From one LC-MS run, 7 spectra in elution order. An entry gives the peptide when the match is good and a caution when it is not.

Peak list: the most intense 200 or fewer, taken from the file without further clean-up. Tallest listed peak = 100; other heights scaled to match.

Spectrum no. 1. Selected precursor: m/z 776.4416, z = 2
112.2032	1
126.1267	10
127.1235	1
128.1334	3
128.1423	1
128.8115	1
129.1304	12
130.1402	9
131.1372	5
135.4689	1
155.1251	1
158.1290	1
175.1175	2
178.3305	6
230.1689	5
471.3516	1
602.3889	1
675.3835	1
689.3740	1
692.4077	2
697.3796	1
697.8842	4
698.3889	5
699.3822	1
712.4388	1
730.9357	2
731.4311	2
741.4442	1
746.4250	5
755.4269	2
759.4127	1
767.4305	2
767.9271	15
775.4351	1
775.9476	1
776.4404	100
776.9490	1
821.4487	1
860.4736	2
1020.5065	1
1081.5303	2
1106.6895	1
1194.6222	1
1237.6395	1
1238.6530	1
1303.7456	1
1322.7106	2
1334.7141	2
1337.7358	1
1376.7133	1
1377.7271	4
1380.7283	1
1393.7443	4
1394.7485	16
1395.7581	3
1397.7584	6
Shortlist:
1) [+229.1629]-KLMEEC[+57.0215]K[+229.1629]R	probable
Modified residues: a TMT 6/10/11-plex tag on the N-terminus, carbamidomethylation on C6 and a TMT 6/10/11-plex tag on K7
Elemental formula: C60[13C]8H120N16[15N]2O18S2
Protein's organism: Homo sapiens
Precursor neutral mass: 1550.869 Da
Explained peaks: 175.1175 = y1 +R | 692.4077 = y3 +C[+57.0215]K[+229.1629] | 821.4487 = y4 +E | 1081.5303 = y6 +ME | 1194.6222 = y7 +L | 471.3516 = b2 +[+229.1629]-KL | 602.3889 = b3 +M | 860.4736 = b5 +EE | 1020.5065 = b6 +C[+57.0215] | 675.3835 = y3-NH3 | 767.4305 = parent-H2O++ | 767.9271 = parent-NH3++ | 776.4404 = parent++ | 230.1689 = cleaved tag | 126.1267 = tag reporter | 127.1235 = tag reporter | 128.1334 = tag reporter | 128.1423 = tag reporter | 129.1304 = tag reporter | 130.1402 = tag reporter | 131.1372 = tag reporter | 776.9490 = parent++ isotope

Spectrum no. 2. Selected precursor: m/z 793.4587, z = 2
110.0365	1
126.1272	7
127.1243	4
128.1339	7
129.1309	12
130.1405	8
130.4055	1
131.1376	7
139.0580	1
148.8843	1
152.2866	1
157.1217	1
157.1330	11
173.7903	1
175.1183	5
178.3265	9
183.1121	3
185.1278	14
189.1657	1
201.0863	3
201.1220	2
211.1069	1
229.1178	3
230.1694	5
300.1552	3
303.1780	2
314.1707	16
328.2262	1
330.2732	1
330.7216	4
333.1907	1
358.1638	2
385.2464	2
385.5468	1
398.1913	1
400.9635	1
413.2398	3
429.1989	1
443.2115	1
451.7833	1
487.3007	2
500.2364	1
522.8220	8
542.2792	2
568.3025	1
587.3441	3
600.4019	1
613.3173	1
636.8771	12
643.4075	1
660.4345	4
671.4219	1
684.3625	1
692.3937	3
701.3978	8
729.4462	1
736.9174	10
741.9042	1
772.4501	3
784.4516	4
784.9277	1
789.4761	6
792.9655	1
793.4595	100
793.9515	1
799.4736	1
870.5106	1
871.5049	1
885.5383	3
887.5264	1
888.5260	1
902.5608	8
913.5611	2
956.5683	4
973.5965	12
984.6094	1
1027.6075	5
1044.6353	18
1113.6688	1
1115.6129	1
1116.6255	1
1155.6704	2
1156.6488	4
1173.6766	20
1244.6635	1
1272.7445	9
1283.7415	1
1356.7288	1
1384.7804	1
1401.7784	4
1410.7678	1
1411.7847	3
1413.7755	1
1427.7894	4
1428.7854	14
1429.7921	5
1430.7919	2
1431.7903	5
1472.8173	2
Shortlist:
1) LAEVEAALEK[+229.1629]QR	confident
Modified residues: a TMT 6/10/11-plex tag on K10
Elemental formula: C66[13C]4H121N18[15N]O22
Protein's organism: Homo sapiens
Precursor neutral mass: 1584.903 Da
Explained peaks: 175.1183 = y1 +R | 303.1780 = y2 +Q | 660.4345 = y3 +K[+229.1629] | 789.4761 = y4 +E | 902.5608 = y5 +L | 973.5965 = y6 +A | 487.3007 = y6++ | 1044.6353 = y7 +A | 522.8220 = y7++ | 1173.6766 = y8 +E | 587.3441 = y8++ | 1272.7445 = y9 +V | 636.8771 = y9++ | 1401.7784 = y10 +E | 701.3978 = y10++ | 1472.8173 = y11 +A | 736.9174 = y11++ | 185.1278 = b2 +LA | 314.1707 = b3 +E | 413.2398 = b4 +V | 542.2792 = b5 +E | 613.3173 = b6 +A | 684.3625 = b7 +A | 1283.7415 = b10 +LEK[+229.1629] | 1411.7847 = b11 +Q | 643.4075 = y3-NH3 | 772.4501 = y4-NH3 | 885.5383 = y5-NH3 | 956.5683 = y6-NH3 | 1027.6075 = y7-NH3 | 1155.6704 = y8-H2O | 1156.6488 = y8-NH3 | 692.3937 = y10-H2O++ | 157.1330 = a2 | 385.2464 = a4 | 784.4516 = parent-H2O++ | 793.4595 = parent++ | 201.0863 = internal-AE | 201.1220 = internal-EV-CO | 211.1069 = internal-EV-H2O | 229.1178 = internal-EV | 300.1552 = internal-AEV | 429.1989 = internal-AEVE | 230.1694 = cleaved tag | 126.1272 = tag reporter | 127.1243 = tag reporter | 128.1339 = tag reporter | 129.1309 = tag reporter | 130.1405 = tag reporter | 131.1376 = tag reporter

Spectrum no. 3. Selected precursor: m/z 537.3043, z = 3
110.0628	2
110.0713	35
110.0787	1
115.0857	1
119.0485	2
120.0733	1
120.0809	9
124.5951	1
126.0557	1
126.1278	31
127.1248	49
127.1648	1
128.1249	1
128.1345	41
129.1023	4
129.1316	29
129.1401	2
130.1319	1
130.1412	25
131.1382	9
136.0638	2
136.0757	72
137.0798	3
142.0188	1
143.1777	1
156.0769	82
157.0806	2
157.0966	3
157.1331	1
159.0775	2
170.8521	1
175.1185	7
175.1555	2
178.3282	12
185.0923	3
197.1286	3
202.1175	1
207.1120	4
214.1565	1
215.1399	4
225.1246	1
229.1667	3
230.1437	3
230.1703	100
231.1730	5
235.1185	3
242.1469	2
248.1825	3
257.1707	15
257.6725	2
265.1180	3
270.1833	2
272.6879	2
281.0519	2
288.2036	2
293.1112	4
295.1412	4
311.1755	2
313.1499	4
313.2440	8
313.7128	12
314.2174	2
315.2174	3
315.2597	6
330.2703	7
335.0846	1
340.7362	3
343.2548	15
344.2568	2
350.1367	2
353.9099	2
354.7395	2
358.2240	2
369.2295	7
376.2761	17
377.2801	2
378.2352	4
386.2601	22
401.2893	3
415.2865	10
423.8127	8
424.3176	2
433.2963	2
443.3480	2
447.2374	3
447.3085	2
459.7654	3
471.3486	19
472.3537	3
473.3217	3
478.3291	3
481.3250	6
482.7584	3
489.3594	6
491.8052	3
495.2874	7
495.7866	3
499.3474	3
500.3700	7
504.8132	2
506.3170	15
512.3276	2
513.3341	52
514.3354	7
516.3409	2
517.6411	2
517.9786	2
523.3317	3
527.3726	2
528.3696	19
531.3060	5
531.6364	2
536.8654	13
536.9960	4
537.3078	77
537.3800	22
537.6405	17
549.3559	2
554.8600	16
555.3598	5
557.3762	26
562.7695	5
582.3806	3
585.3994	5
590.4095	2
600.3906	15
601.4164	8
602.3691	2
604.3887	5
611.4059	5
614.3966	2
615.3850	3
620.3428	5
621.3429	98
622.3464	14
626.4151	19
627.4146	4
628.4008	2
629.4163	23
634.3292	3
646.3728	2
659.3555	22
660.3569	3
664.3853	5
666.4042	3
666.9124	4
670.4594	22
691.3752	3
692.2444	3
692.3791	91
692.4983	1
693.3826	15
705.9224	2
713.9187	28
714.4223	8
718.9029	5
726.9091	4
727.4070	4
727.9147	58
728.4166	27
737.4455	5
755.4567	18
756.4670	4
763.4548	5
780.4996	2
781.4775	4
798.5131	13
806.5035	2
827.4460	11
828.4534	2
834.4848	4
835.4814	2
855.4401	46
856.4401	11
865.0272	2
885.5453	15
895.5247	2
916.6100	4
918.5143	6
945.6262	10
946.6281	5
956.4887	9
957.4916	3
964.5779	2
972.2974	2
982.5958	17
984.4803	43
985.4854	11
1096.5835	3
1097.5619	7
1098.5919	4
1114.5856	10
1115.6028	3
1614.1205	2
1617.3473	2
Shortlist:
1) [+229.1629]-LYDAYELK[+229.1629]H	confident
Modified residues: a TMT 6/10/11-plex tag on the N-terminus and a TMT 6/10/11-plex tag on K8
Elemental formula: C70[13C]8H118N14[15N]2O20
Protein's organism: Homo sapiens
Precursor neutral mass: 1608.891 Da
Explained peaks: 156.0769 = y1 +H | 513.3341 = y2 +K[+229.1629] | 257.1707 = y2++ | 626.4151 = y3 +L | 313.7128 = y3++ | 755.4567 = y4 +E | 378.2352 = y4++ | 918.5143 = y5 +Y | 459.7654 = y5++ | 495.2874 = y6++ +A | 634.3292 = y8++ +YD | 343.2548 = b1 +[+229.1629]-L | 506.3170 = b2 +Y | 621.3429 = b3 +D | 692.3791 = b4 +A | 855.4401 = b5 +Y | 984.4803 = b6 +E | 1097.5619 = b7 +L | 727.9147 = b8++ +K[+229.1629] | 737.4455 = y4-H2O | 369.2295 = y4-H2O++ | 718.9029 = b8-H2O++ | 315.2597 = a1 | 478.3291 = a2 | 664.3853 = a4 | 827.4460 = a5 | 956.4887 = a6 | 531.3060 = parent-H2O+++ | 537.3078 = parent+++ | 265.1180 = internal-YE-CO | 293.1112 = internal-YE | 350.1367 = internal-YDA | 471.3486 = internal-LK[+229.1629] | 582.3806 = internal-ELK[+229.1629]-H2O | 600.3906 = internal-ELK[+229.1629] | 763.4548 = internal-YELK[+229.1629] | 110.0713 = Imm-H | 136.0757 = Imm-Y | 230.1703 = cleaved tag | 126.1278 = tag reporter | 127.1248 = tag reporter | 128.1249 = tag reporter | 128.1345 = tag reporter | 129.1316 = tag reporter | 129.1401 = tag reporter | 130.1319 = tag reporter | 130.1412 = tag reporter | 131.1382 = tag reporter | 137.0798 = Imm-Y isotope | 157.0806 = y1 isotope | 231.1730 = cleaved tag isotope | 257.6725 = y2++ isotope | 314.2174 = y3++ isotope | 344.2568 = b1 isotope | 472.3537 = internal-LK[+229.1629] isotope | 495.7866 = y6++ isotope | 514.3354 = y2 isotope | 531.6364 = parent-H2O+++ isotope | 537.6405 = parent+++ isotope | 622.3464 = b3 isotope | 627.4146 = y3 isotope | 693.3826 = b4 isotope | 728.4166 = b8++ isotope | 756.4670 = y4 isotope | 828.4534 = a5 isotope | 856.4401 = b5 isotope | 957.4916 = a6 isotope | 985.4854 = b6 isotope

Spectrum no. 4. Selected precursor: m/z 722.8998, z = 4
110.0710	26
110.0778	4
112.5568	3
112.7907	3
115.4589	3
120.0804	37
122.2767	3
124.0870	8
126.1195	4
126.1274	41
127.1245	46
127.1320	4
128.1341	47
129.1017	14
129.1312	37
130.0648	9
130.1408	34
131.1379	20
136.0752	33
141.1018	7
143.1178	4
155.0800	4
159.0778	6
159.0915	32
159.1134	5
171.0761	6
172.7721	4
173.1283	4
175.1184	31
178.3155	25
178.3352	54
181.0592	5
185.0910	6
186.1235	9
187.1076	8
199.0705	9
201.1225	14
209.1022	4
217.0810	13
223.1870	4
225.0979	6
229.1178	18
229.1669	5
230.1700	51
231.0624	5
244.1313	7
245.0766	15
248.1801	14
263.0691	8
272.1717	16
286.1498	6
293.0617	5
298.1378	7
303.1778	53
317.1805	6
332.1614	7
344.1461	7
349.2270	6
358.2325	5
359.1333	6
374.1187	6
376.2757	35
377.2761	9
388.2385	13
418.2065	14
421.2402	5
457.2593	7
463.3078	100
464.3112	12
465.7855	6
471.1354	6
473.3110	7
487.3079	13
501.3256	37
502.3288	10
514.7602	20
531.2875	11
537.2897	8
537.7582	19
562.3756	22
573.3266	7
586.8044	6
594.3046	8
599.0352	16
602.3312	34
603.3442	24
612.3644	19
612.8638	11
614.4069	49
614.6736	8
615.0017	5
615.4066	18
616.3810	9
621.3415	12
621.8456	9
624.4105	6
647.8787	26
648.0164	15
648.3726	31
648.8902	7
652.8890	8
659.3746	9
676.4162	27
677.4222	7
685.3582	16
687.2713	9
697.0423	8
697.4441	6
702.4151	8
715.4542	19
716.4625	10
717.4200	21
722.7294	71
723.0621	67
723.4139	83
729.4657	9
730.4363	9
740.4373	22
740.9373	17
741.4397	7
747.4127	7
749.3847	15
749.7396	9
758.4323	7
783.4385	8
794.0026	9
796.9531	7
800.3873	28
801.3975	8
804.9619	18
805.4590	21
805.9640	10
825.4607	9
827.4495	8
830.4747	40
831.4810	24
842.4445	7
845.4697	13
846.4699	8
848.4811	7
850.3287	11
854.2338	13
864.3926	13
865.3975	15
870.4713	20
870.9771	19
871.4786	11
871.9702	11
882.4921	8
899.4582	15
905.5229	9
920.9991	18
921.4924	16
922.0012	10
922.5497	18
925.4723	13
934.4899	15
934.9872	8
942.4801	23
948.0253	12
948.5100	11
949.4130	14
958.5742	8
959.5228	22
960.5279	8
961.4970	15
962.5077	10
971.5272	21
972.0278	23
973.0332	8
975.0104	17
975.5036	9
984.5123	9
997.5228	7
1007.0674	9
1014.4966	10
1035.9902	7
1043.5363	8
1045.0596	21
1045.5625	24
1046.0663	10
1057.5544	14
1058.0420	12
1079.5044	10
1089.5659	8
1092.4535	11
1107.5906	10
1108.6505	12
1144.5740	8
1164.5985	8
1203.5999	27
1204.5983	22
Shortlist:
1) SGVEK[+229.1629]DLDEVLQTHSVFVNVSK[+229.1629]	confident
Modified residues: a TMT 6/10/11-plex tag on K5 and a TMT 6/10/11-plex tag on K22
Elemental formula: C122[13C]8H212N30[15N]2O41
Protein's organism: Homo sapiens
Precursor neutral mass: 2887.570 Da
Explained peaks: 376.2757 = y1 +K[+229.1629] | 463.3078 = y2 +S | 562.3756 = y3 +V | 676.4162 = y4 +N | 922.5497 = y6 +FV | 1108.6505 = y8 +SV | 882.4921 = y19+++ | 244.1313 = b3 +SGV | 730.4363 = b5 +EK[+229.1629] | 845.4697 = b6 +D | 537.2897 = b8++ +LD | 594.3046 = b14+++ | 934.4899 = b15++ +S | 1057.5544 = b17++ +VF | 905.5229 = y6-NH3 | 827.4495 = b6-H2O | 925.4723 = b15-H2O++ | 975.0104 = b16-H2O++ | 344.1461 = internal-DLD | 602.3312 = internal-EK[+229.1629]D | 110.0710 = Imm-H | 120.0804 = Imm-F | 230.1700 = cleaved tag | 126.1195 = tag reporter | 126.1274 = tag reporter | 127.1245 = tag reporter | 127.1320 = tag reporter | 128.1341 = tag reporter | 129.1312 = tag reporter | 130.1408 = tag reporter | 131.1379 = tag reporter | 377.2761 = y1 isotope | 464.3112 = y2 isotope | 677.4222 = y4 isotope | 846.4699 = b6 isotope | 934.9872 = b15++ isotope | 975.5036 = b16-H2O++ isotope

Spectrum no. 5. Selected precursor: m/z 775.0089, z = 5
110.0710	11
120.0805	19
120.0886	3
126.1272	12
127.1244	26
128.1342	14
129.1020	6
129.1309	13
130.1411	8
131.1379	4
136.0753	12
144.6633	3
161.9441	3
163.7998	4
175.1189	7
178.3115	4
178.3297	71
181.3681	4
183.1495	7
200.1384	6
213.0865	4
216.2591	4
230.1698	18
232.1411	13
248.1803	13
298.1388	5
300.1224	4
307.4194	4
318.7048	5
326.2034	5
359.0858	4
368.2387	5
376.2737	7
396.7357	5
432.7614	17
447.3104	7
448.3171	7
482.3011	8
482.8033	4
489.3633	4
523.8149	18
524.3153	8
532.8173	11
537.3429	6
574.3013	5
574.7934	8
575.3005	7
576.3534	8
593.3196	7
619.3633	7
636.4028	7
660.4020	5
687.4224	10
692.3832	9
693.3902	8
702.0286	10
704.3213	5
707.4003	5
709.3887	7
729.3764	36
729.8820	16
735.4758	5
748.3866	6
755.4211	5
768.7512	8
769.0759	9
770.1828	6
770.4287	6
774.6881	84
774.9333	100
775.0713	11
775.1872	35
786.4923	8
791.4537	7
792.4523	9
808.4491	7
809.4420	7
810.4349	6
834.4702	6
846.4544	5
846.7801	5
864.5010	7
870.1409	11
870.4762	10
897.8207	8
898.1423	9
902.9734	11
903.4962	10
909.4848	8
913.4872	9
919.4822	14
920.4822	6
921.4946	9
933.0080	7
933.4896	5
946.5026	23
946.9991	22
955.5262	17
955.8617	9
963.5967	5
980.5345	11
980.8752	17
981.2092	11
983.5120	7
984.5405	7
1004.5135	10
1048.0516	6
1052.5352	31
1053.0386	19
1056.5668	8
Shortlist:
1) [+229.1629]-GLHVVEVTYDDVPIPN[+0.9840]SPFK[+229.1629]VAVTEGC[+57.0215]QPSR as its M+1 isotope	likely
Precursor neutral mass: 3870.008 Da (M+1 peak)
Explained peaks: 175.1189 = y1 +R | 704.3213 = y6 | 902.9734 = y14++ | 946.5026 = y15++ +S | 1052.5352 = y17++ +PN[+0.9840] | 702.0286 = y17+++ | 537.3429 = b3 +[+229.1629]-GLH | 636.4028 = b4 +V | 318.7048 = b4++ | 735.4758 = b5 +V | 368.2387 = b5++ | 864.5010 = b6 +E | 432.7614 = b6++ | 963.5967 = b7 +V | 482.3011 = b7++ | 532.8173 = b8++ +T | 729.3764 = b11++ +YDD | 523.8149 = b8-H2O++ | 110.0710 = Imm-H | 120.0805 = Imm-F | 136.0753 = Imm-Y | 230.1698 = cleaved tag | 126.1272 = tag reporter | 127.1244 = tag reporter | 128.1342 = tag reporter | 129.1309 = tag reporter | 130.1411 = tag reporter | 131.1379 = tag reporter | 482.8033 = b7++ isotope | 524.3153 = b8-H2O++ isotope | 729.8820 = b11++ isotope | 946.9991 = y15++ isotope | 1053.0386 = y17++ isotope

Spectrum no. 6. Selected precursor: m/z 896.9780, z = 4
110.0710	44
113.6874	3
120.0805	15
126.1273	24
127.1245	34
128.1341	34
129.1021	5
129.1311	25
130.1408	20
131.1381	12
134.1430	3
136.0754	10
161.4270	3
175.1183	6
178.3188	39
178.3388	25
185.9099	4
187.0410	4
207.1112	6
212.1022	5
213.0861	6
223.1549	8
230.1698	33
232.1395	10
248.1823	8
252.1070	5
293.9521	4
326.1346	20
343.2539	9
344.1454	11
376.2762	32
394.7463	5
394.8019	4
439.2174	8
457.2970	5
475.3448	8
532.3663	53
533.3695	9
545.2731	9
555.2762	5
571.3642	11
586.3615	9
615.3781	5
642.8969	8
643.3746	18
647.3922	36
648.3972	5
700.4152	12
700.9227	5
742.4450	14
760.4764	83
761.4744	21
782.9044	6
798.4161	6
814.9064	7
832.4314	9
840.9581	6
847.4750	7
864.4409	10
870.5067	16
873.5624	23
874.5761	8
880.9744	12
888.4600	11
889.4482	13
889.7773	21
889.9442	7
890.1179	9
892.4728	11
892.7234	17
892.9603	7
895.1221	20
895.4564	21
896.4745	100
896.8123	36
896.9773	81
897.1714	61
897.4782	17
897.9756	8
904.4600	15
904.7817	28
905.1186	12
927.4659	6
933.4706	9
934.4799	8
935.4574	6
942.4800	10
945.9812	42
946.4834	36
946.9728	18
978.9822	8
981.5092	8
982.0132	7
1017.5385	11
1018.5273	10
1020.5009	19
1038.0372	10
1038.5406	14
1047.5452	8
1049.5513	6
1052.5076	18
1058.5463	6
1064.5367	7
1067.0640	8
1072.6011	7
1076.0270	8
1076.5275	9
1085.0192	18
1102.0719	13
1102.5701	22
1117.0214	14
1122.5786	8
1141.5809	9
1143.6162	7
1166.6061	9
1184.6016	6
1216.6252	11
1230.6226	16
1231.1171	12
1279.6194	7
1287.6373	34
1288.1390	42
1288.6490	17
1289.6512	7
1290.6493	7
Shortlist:
1) [+229.1629]-GLGWVQFSSEEGLRN[+0.9840]ALQQENHIIDGVK[+229.1629] as its M+1 isotope	probable
Modified residues: a TMT 6/10/11-plex tag on the N-terminus, deamidation on N15 and a TMT 6/10/11-plex tag on K28
Elemental formula: C153[13C]8H253N41[15N]2O49
Protein's organism: Homo sapiens
Precursor neutral mass: 3583.883 Da (M+1 peak)
Explained peaks: 376.2762 = y1 +K[+229.1629] | 475.3448 = y2 +V | 532.3663 = y3 +G | 647.3922 = y4 +D | 760.4764 = y5 +I | 873.5624 = y6 +I | 847.4750 = y13++ | 457.2970 = b3 +[+229.1629]-GLG | 643.3746 = b4 +W | 742.4450 = b5 +V | 870.5067 = b6 +Q | 888.4600 = b14++ | 945.9812 = b15++ +N[+0.9840] | 1038.0372 = b17++ +AL | 1102.0719 = b18++ +Q | 1230.6226 = b20++ +QE | 1287.6373 = b21++ +N | 615.3781 = a4 | 892.4728 = parent-NH3++++ | 252.1070 = internal-NH | 110.0710 = Imm-H | 120.0805 = Imm-F | 230.1698 = cleaved tag | 126.1273 = tag reporter | 127.1245 = tag reporter | 128.1341 = tag reporter | 129.1311 = tag reporter | 130.1408 = tag reporter | 131.1381 = tag reporter | 533.3695 = y3 isotope | 648.3972 = y4 isotope | 761.4744 = y5 isotope | 892.7234 = parent-NH3++++ isotope | 946.4834 = b15++ isotope | 1038.5406 = b17++ isotope | 1102.5701 = b18++ isotope | 1231.1171 = b20++ isotope | 1288.1390 = b21++ isotope | 1288.6490 = b21++ 2nd isotope

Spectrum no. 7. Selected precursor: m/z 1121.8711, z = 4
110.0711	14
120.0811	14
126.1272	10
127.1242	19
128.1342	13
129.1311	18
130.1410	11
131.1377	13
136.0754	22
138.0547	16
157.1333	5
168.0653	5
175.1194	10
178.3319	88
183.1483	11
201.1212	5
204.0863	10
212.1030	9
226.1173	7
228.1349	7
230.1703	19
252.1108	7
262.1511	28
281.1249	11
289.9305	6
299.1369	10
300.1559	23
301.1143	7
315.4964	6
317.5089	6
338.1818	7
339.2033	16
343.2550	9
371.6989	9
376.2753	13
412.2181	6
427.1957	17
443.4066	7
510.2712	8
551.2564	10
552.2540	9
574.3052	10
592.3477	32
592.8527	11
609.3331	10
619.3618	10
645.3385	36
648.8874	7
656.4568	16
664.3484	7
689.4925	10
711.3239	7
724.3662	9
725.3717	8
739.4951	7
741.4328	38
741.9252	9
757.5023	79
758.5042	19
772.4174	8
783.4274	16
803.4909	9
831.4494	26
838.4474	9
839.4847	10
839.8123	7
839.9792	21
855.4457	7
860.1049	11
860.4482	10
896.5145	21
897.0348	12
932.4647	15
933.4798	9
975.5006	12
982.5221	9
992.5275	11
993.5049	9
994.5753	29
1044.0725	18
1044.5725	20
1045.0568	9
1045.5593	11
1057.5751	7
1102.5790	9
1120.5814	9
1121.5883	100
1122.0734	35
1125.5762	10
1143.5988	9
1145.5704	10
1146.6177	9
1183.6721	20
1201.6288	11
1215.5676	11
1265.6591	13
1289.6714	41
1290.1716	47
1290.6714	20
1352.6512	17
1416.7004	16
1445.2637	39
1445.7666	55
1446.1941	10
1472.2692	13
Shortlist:
1) [+229.1629]-ILTVTPSNQLQGLPLTPPVVVTHGVQIVHSSGELFQEYR as its M+1 isotope	probable
Modified residues: a TMT 6/10/11-plex tag on the N-terminus
Elemental formula: C201[13C]4H329N52[15N]O59
Protein's organism: Homo sapiens
Precursor neutral mass: 4483.455 Da (M+1 peak)
Explained peaks: 175.1194 = y1 +R | 338.1818 = y2 +Y | 855.4457 = y6 | 1215.5676 = y10 | 993.5049 = y17++ | 1289.6714 = y23++ | 860.1049 = y23+++ | 1445.2637 = y26++ +PLT | 1143.5988 = y31+++ | 982.5221 = y36++++ | 343.2550 = b1 +[+229.1629]-I | 656.4568 = b4 +LTV | 757.5023 = b5 +T | 1183.6721 = b9 | 739.4951 = b5-H2O | 281.1249 = internal-PSN-H2O | 299.1369 = internal-PSN | 300.1559 = internal-GEL | 427.1957 = internal-PSNQ | 110.0711 = Imm-H | 120.0811 = Imm-F | 136.0754 = Imm-Y | 230.1703 = cleaved tag | 126.1272 = tag reporter | 127.1242 = tag reporter | 128.1342 = tag reporter | 129.1311 = tag reporter | 130.1410 = tag reporter | 131.1377 = tag reporter | 758.5042 = b5 isotope | 1290.1716 = y23++ isotope | 1290.6714 = y23++ 2nd isotope | 1445.7666 = y26++ isotope

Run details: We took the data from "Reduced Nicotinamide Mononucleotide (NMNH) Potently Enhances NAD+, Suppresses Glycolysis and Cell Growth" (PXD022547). The sample was taken from Homo sapiens. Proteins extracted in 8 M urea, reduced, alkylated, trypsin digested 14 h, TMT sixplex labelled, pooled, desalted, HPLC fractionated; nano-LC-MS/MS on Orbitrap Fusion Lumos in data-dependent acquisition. Sample conditions: material: cultured cells. The digest was prepared with trypsin. Instrument: Orbitrap Fusion Lumos, HCD.